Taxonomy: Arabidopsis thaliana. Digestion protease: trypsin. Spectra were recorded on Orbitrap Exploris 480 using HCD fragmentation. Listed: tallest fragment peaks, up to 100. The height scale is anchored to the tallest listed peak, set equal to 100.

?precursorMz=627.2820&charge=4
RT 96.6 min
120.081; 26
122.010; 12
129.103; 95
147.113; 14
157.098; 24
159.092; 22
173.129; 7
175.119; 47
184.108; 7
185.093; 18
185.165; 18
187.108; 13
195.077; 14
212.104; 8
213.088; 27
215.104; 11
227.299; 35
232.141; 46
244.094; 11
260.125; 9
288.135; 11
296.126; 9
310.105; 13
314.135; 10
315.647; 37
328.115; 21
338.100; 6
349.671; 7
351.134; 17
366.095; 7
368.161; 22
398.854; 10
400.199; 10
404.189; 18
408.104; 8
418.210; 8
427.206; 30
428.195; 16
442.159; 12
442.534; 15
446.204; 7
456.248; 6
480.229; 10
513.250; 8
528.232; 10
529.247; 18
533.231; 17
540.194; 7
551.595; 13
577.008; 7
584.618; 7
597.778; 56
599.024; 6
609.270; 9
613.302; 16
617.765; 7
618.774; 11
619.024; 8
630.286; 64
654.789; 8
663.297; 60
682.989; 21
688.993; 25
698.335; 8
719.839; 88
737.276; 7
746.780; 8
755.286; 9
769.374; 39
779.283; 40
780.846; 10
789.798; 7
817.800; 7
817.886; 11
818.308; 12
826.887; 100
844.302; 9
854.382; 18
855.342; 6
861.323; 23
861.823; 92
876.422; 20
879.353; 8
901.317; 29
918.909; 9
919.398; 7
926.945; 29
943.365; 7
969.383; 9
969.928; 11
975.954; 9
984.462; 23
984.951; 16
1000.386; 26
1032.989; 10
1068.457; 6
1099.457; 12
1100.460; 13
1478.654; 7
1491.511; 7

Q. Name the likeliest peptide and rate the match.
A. NPDDPDTVDVIMHMLDRDHDR
Reliability: high

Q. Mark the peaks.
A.
* 175.12 = y1
* 184.11 = a2
* 195.08 = b2-NH3
* 212.10 = b2
* 296.13 = PDT-H2O internal
* 310.11 = b3-NH3
* 314.14 = PDT internal
* 328.12 = PDD internal
* 349.67 = y5++
* 398.85 = y9+++
* 427.21 = y3
* 442.16 = b4
* 442.53 = y10+++
* 480.23 = y11+++
* 513.25 = y12+++
* 528.23 = PDTVD internal
* 529.25 = y8++
* 540.19 = PDDPD internal
* 551.60 = y13+++
* 584.62 = y14+++
* 597.78 = y9++
* 654.79 = y10-NH3++
* 663.30 = y10++
* 688.99 = y17+++
* 698.34 = y5
* 719.84 = y11++
* 737.28 = b7-H2O
* 755.29 = b7
* 769.37 = y12++
* 817.89 = y13-H2O++
* 826.89 = y13++
* 876.42 = y14++
* 926.95 = y15++
* 969.38 = b9
* 975.95 = y16-NH3++
* 984.46 = y16++
* 1032.99 = y17++
* 1068.46 = b10